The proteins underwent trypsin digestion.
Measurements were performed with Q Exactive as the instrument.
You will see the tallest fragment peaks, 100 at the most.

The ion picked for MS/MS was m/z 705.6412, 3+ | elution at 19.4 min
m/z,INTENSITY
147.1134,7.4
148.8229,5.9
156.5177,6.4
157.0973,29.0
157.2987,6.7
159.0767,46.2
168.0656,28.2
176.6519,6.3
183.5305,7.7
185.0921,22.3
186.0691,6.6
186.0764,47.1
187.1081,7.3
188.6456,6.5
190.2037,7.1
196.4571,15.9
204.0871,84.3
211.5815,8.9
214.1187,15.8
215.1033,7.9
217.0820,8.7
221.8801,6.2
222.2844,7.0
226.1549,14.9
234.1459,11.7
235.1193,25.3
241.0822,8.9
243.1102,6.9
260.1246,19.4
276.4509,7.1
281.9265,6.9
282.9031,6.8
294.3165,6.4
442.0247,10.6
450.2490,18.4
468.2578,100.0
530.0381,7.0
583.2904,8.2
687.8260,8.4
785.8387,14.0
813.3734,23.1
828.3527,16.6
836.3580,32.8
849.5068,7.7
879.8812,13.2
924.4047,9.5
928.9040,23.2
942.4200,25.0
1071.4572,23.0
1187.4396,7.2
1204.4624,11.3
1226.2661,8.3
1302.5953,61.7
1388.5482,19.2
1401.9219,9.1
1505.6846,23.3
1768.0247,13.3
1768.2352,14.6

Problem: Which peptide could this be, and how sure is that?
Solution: SATPSPSSSNQEEETDPHSK
Match confidence: 99%
Other candidates: none found

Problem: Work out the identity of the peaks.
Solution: y1 147.1134; b2 159.0767; y2 234.1459; b3 260.1246; y4-H2O 450.2490; y4 468.2578; y5 583.2904; y7 813.3734; y15 2+ 836.3580; y16 2+ 879.8812; y8-H2O 924.4047; y8 942.4200; y9 1071.4572

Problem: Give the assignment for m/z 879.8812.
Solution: The ion y16 2+ accounts for m/z 879.8812: the last 16 residues (SPSSSNQEEETDPHSK), charge 2+.